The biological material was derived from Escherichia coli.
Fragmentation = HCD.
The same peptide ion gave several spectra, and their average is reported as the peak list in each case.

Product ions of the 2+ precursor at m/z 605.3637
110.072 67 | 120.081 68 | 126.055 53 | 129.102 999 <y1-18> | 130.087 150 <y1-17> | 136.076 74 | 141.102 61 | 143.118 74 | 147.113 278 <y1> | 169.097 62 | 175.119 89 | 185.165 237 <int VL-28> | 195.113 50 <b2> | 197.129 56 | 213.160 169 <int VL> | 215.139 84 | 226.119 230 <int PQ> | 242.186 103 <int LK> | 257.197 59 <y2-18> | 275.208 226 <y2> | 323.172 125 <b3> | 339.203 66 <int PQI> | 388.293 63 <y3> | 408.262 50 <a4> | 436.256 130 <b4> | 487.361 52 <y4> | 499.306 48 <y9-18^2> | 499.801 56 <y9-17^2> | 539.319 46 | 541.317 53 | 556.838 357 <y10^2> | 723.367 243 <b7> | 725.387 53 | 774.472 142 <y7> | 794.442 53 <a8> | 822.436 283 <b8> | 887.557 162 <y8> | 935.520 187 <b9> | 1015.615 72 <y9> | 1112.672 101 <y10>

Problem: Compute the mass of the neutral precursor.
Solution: The calculation (m/z − 1.00728) × 2 returns 1208.713 Da.

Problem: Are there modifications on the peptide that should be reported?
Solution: No, there is none to report.

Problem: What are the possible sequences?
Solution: PPQISAEVLKK
How sure: confident

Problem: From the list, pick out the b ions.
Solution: b2, b3, b4, b7, b8 and b9.